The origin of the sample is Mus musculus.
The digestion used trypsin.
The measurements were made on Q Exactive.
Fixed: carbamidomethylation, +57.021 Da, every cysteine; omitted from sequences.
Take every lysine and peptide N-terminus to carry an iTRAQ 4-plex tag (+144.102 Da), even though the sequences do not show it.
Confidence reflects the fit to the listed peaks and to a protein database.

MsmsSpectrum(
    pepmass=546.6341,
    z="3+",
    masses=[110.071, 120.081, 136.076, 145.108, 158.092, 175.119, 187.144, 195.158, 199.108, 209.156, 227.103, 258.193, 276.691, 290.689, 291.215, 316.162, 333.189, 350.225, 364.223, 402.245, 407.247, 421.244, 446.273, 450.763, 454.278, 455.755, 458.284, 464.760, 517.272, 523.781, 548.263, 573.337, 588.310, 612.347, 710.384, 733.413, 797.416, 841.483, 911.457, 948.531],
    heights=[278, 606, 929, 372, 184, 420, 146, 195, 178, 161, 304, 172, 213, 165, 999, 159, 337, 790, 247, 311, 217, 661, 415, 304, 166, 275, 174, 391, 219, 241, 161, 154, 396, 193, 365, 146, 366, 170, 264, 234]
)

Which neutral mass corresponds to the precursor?
1636.880 Da. Working: subtract the proton mass 1.00728 from the m/z, then multiply by 3.

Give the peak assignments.
175.119  y1
333.189  y3
446.273  y4
710.384  y6
797.416  y7
911.457  y8
209.156  b1(2+)
290.689  b2(2+)
364.223  b3(2+)
841.483  b4
421.244  b4(2+)
464.760  b5(2+)
158.092  y1-17
316.162  y3-17
455.755  b5-18(2+)
120.081  imm F
136.076  imm Y
145.108  intact tag

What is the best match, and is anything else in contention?
KYFNSYTLTGR, 99%

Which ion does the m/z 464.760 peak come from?
At m/z 464.760 the ion is b5(2+), which denotes the first 5 residues (KYFNS), charge 2+.

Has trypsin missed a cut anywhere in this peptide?
After K1; 1 in total.

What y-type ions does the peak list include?
y1, y3, y4, y6, y7 and y8.